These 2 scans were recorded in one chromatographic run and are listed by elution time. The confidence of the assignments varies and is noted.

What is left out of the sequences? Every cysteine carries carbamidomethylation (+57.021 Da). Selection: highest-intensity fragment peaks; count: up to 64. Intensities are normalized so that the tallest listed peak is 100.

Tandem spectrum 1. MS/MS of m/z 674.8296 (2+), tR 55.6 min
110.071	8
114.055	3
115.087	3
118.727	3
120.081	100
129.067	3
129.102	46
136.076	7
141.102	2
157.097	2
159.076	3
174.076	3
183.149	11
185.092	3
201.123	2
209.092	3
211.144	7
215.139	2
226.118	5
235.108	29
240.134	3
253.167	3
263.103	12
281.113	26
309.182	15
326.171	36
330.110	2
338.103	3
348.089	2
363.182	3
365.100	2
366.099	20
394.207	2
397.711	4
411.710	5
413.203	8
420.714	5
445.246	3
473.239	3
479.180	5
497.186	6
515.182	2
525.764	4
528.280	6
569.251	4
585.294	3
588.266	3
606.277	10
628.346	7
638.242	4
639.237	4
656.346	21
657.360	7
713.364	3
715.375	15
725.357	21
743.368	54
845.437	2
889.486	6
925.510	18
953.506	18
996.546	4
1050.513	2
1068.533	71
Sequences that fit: {"LREEGASPLDFD": "90%"}
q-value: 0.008; Taxon: Homo sapiens
Peak assignments:
110.071	8	unassigned
114.055	3	unassigned
115.087	3	unassigned
118.727	3	unassigned
120.081	100	imm. F
129.067	3	int(GA)
129.102	46	unassigned
136.076	7	unassigned
141.102	2	unassigned
157.097	2	int(SP-CO)
159.076	3	int(AS)
174.076	3	unassigned
183.149	11	int(PL-CO)
185.092	3	int(SP)
201.123	2	unassigned
209.092	3	unassigned
211.144	7	int(PL)
215.139	2	unassigned
226.118	5	unassigned
235.108	29	unassigned
240.134	3	unassigned
253.167	3	b2-NH3
263.103	12	y2-H2O
281.113	26	y2
309.182	15	unassigned
326.171	36	int(PLD)
330.110	2	unassigned
338.103	3	unassigned
348.089	2	unassigned
363.182	3	b7-H2O++
365.100	2	unassigned
366.099	20	unassigned
394.207	2	unassigned
397.711	4	unassigned
411.710	5	b8-H2O++
413.203	8	int(SPLD)
420.714	5	b8++
445.246	3	unassigned
473.239	3	int(PLDF)
479.180	5	unassigned
497.186	6	unassigned
515.182	2	unassigned
525.764	4	b10-H2O++
528.280	6	b4
569.251	4	unassigned
585.294	3	b5
588.266	3	y5-H2O
606.277	10	y5
628.346	7	unassigned
638.242	4	unassigned
639.237	4	unassigned
656.346	21	unassigned
657.360	7	unassigned
713.364	3	unassigned
715.375	15	a7
725.357	21	b7-H2O
743.368	54	b7
845.437	2	unassigned
889.486	6	unassigned
925.510	18	a9
953.506	18	b9
996.546	4	unassigned
1050.513	2	b10-H2O
1068.533	71	b10

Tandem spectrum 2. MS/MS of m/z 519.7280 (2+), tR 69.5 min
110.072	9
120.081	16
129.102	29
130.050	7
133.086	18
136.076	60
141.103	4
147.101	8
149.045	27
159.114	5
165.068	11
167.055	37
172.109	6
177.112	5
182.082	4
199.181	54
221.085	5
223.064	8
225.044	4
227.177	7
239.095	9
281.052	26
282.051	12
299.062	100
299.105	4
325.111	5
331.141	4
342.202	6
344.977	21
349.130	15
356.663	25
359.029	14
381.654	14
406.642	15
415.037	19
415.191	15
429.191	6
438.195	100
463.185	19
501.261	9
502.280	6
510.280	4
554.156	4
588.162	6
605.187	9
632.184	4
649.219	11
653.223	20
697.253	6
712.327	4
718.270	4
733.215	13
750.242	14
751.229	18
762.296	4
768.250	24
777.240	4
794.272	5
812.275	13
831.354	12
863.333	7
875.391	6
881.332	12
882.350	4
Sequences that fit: no peptide assigned

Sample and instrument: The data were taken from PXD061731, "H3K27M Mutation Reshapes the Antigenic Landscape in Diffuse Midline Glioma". The sample material stems from Homo sapiens. Experimental condition: strain: BT245; material: cells; genotype: H3K27M knockout (mutant H3F3A allele disrupted); health: diffuse midline glioma, H3K27-altered; treatment: untreated; medium: tumour stem medium; extract: HLA class I immunoprecipitation (W6/32). Data were acquired on peptides that had not been treated with a protease. Tandem mass spectra were obtained on Orbitrap Exploris 480 by means of HCD fragmentation.